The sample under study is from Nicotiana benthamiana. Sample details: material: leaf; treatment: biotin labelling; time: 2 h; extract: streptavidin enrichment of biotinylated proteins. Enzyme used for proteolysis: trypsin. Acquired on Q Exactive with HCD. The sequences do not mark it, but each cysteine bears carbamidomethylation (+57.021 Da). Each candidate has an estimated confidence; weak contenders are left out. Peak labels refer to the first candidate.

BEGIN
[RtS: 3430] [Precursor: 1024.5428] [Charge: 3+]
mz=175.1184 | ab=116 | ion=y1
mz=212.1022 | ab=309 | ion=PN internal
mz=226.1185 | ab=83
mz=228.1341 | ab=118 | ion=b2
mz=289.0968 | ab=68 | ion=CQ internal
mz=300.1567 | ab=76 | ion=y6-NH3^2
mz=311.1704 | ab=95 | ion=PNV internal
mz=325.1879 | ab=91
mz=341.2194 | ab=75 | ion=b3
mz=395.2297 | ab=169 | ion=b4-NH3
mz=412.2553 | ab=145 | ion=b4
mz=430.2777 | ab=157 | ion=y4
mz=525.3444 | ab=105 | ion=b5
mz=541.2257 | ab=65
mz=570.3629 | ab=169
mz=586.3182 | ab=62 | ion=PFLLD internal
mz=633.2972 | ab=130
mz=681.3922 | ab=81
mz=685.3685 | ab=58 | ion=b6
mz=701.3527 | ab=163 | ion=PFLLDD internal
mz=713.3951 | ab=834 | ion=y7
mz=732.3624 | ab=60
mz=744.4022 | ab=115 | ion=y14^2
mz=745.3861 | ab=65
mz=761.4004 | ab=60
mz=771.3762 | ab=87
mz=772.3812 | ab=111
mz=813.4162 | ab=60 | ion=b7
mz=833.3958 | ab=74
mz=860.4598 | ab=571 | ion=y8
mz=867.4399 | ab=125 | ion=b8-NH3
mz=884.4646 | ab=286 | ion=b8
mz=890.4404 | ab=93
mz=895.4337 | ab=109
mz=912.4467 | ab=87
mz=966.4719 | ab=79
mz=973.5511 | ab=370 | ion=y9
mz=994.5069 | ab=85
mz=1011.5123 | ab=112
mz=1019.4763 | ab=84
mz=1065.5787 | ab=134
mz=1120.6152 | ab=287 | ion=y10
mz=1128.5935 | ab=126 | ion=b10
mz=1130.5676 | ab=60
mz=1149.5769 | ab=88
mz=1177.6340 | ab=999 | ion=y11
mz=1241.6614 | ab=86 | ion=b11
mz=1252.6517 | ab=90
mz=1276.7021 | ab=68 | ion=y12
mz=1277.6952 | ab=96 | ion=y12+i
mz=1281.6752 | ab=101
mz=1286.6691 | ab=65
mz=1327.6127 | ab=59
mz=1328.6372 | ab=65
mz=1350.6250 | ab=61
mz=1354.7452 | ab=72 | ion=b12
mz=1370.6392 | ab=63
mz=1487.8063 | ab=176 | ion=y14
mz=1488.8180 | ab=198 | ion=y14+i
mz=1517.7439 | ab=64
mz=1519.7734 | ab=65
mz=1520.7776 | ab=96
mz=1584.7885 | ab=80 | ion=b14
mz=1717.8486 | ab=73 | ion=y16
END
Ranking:
- QVIALCQAPFLLDDPNVGFLFPADAIAR - 99%
Monoisotopic mass: 3070.5950 Da; Share of listed intensity explained: 70%; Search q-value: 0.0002; Measured neutral mass: 3070.607 Da; Residues the ladder does not order: Q1-V2, P9-F10, P15-N16, P22-D24, A25-A27